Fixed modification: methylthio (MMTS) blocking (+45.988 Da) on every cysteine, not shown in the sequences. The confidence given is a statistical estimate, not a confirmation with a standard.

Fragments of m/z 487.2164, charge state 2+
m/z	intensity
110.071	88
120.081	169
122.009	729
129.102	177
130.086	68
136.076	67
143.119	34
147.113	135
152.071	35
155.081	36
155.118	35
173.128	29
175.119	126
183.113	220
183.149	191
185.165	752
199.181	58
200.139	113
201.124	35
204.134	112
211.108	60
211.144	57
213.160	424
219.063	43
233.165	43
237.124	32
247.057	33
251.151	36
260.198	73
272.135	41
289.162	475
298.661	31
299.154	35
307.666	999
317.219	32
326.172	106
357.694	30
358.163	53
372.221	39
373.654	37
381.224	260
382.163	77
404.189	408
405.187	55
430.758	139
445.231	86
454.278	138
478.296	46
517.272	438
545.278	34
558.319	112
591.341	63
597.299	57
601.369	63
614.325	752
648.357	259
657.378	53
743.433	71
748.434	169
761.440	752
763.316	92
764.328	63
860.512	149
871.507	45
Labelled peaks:
175.119  y1 +R
289.162  y2 +N
404.189  y3 +D
517.272  y4 +L
614.325  y5 +P
307.666  y5++
763.316  y6 +C
382.163  y6++
211.108  b2 +(pyro)-QV
272.135  y2-NH3
597.299  y5-NH3
298.661  y5-H2O++
299.154  y5-NH3++
373.654  y6-NH3++
183.113  a2
326.172  int. PLD
Matches:
  (pyro)-QVCPLDNR | 99%
Calculated monoisotopic mass: 972.4157 Da
Explained intensity: 39%
Backbone bonds with an ion: 6 of 7
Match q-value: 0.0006
Protein: cullin-RING-type E3 NEDD8 transferase (Rbx1, A0A0G2JUC8)
Position in protein: 98-105
Neutral mass: 972.418 Da
Order not shown by the fragments: Q1-V2

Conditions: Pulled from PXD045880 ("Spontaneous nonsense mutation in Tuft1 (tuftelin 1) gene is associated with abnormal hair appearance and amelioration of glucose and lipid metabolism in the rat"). Sample from Rattus norvegicus. The sample: strain: BXH6 recombinant inbred; material: liver; genotype: wild type. The proteins underwent trypsin digestion. Instrument = Orbitrap Exploris 480; fragmentation = HCD.